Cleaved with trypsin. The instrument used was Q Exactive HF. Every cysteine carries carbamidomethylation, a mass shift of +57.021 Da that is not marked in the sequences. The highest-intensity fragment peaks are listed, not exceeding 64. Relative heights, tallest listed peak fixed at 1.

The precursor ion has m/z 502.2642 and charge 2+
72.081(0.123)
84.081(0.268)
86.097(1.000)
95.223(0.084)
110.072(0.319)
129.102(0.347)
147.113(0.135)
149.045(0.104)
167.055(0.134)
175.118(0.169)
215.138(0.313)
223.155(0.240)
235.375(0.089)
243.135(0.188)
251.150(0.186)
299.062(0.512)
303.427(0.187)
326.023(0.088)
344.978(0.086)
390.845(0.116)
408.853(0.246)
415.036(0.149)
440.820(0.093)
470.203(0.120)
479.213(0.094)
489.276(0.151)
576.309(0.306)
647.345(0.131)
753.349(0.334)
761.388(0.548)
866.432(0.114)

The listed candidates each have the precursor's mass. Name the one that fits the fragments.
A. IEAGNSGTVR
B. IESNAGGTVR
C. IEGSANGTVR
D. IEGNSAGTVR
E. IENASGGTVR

E: IENASGGTVR.

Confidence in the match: 99%
Ion assignments: 86.10 is immonium L/I, 761.39 is y8+, 215.14 is a2+, 576.31 is y6+, 243.14 is b2+, 175.12 is y1+, 489.28 is y5+, 647.35 is y7+, 72.08 is immonium V